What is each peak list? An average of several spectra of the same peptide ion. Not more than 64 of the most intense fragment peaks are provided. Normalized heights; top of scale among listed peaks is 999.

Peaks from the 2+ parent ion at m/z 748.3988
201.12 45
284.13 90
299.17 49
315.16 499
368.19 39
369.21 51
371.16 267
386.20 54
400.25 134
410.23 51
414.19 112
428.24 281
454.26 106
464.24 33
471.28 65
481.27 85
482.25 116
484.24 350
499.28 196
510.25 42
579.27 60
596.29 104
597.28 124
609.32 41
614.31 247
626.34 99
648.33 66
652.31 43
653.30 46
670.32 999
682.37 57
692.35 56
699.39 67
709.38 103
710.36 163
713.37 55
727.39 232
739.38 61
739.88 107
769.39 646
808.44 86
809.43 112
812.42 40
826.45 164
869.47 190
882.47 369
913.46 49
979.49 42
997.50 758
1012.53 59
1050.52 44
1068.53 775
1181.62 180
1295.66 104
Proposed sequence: SLNLADLVWLSGAH (confidence 99%)
Modifications: none | Intensity explained: 89% | Bond coverage: 10 of 13
Matched peaks:
201.12,b2
284.13,y3
299.17,int(NLA)
315.16,b3
371.16,y4
400.25,a4
410.23,b4-H2O
414.19,int(NLAD)
428.24,b4
471.28,a5
481.27,b5-H2O
482.25,b5-NH3
484.24,y5
499.28,b5
596.29,b6-H2O
597.28,b6-NH3
614.31,b6
648.33,y12^2
652.31,y6-H2O
670.32,y6
699.39,a7
709.38,b7-H2O
710.36,b7-NH3
727.39,b7
739.38,precursor-H2O^2
739.88,precursor-NH3^2
769.39,y7
808.44,b8-H2O
809.43,b8-NH3
826.45,b8
882.47,y8
979.49,y9-H2O
997.50,y9
1012.53,b9
1050.52,y10-H2O
1068.53,y10
1181.62,y11
1295.66,y12

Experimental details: The specimen is from Zea mays. The spectra were recorded with CID fragmentation.